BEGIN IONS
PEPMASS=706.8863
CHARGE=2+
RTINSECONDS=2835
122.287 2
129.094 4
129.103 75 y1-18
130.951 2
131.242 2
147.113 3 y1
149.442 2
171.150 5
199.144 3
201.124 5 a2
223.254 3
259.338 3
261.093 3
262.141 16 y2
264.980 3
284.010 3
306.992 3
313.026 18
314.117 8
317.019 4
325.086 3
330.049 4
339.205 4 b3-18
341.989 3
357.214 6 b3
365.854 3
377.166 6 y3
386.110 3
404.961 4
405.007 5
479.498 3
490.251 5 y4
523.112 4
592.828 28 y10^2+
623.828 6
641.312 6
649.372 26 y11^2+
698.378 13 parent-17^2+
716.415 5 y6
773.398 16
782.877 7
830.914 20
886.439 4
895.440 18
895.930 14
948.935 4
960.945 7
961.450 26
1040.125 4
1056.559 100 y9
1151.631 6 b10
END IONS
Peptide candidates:
1. DLKPQN(+0.98)LLIDDK (confidence 70%)
2. DLKPQ(+0.98)NLLIDDK (confidence 30%)
The peaks do not settle the modification site.

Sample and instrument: organism=Homo sapiens. Enzyme used for proteolysis: trypsin. Fragmentation method: HCD.